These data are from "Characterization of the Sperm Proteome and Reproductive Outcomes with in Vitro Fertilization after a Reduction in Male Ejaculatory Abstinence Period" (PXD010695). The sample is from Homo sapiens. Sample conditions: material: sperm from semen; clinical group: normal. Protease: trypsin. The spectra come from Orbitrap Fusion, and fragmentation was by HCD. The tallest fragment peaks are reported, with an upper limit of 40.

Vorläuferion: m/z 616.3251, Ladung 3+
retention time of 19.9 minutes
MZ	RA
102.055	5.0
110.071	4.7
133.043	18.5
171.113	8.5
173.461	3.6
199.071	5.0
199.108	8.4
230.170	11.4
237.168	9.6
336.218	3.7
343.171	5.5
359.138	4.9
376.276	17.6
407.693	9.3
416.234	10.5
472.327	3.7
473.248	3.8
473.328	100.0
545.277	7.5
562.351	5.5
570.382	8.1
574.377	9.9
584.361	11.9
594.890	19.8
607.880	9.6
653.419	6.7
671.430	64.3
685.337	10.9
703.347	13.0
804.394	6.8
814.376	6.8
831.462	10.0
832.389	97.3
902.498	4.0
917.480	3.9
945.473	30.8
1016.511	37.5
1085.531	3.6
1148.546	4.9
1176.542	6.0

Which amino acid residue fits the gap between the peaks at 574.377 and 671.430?
The two peaks differ by 97.053; this matches proline (P), residue mass 97.053.

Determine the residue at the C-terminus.
Lysine, symbol K.

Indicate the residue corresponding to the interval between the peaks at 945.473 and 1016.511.
The gap equals 71.038 and corresponds to alanine (A), which has a residue mass of 71.037.

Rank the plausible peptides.
(tmt)-ADEASELAC(cam)PTPK(tmt)
Probability correct: 99%

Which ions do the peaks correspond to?
mz,ion
376.28,y(1)+
473.33,y(2)+
237.17,y(2)++
574.38,y(3)+
671.43,y(4)+
336.22,y(4)++
831.46,y(5)+
902.50,y(6)+
416.23,b(2)+
545.28,b(3)+
703.35,b(5)+
832.39,b(6)+
945.47,b(7)+
1016.51,b(8)+
1176.54,b(9)+
653.42,y(4)-H2O+
685.34,b(5)-H2O+
814.38,b(6)-H2O+
804.39,a(6)+
917.48,a(7)+
1148.55,a(9)+
171.11,int PT-CO
199.11,int PT
359.14,int C(cam)PT
102.06,imm(E)
133.04,imm(C(cam))
230.17,tag ion

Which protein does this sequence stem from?
Fatty acid synthase (FASN, P49327), residues 2194 to 2206.